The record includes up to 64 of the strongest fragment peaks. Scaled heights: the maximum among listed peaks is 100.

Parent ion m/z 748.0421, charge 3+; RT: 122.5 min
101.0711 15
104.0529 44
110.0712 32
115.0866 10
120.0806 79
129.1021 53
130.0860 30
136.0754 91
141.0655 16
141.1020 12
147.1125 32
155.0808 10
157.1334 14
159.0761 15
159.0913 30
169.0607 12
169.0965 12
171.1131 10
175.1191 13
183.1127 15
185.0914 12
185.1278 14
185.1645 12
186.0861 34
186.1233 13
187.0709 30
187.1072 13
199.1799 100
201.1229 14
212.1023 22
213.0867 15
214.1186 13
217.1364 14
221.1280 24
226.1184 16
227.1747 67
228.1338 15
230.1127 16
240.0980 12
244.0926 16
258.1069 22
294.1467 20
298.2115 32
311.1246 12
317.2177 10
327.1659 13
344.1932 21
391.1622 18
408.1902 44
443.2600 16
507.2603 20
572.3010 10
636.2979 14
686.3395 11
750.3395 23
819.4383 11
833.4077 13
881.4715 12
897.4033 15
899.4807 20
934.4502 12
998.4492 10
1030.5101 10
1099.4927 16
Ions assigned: 199.18 a2; 120.08 imm(F); 227.17 b2; 129.10 y1-H2O; 408.19 y3; 104.05 imm(M); 147.11 y1; 298.21 b3; 130.09 y1-NH3; 750.34 y6; 212.10 internal TQ-H2O; 258.11 internal QE; 344.19 y3-CH4SO; 507.26 y4; 294.15 y2; 899.48 b9; 391.16 y3-NH3; 244.09 internal NE; 1099.49 y9; 230.11 internal TQ; 443.26 y4-CH4SO; 897.40 y7; 101.07 imm(Q); 157.13 internal LA-CO; 636.30 y5; 185.13 internal LA; 214.12 internal VN; 833.41 y7-CH4SO; 186.12 internal VN-CO; 881.47 b9-H2O; 240.10 internal QE-H2O; 686.34 y6-CH4SO; 998.45 y8; 1030.51 b10; 572.30 y5-CH4SO
First choice: LLAATQETAMLTTFNEVNM[Oxidation]K [99%]
Theoretical neutral mass: 2241.1021 Da
Error: +1.1 ppm
Bonds covered: 13 of 19
Observed mass: 2241.104 Da
Residues the ladder does not order: A4-A9

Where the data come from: The protein sample was treated with trypsin for digestion. Fragmentation by HCD; spectra measured on Q Exactive.